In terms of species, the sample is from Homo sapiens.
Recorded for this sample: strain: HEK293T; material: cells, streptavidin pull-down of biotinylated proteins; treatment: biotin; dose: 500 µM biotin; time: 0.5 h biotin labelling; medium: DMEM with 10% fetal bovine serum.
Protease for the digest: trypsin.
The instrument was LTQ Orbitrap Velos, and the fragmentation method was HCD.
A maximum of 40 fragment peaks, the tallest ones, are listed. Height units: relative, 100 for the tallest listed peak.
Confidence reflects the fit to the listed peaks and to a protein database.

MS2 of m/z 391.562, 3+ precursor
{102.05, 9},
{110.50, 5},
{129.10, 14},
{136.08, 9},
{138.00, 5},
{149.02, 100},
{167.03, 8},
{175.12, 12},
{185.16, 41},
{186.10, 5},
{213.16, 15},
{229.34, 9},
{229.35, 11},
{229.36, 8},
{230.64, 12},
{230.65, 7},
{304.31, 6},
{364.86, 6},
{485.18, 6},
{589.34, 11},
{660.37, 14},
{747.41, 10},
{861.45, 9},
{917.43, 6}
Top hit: VLVNSASAQKR - 99%
Chemical formula: C49H89N17O16
Calculated monoisotopic mass: 1171.6673 Da
Explained intensity: 33%
Cleavages seen: 6 of 10
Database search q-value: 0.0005
Source protein: CLIP-associating protein 2 (CLASP2, O75122)
Observed mass: 1171.664 Da
Residues whose order the peaks leave open: V1-L2, S7-K10
Assigned peaks:
185.16 → a2
213.16 → b2
660.37 → y6
175.12 → y1
589.34 → y5
747.41 → y7
861.45 → y8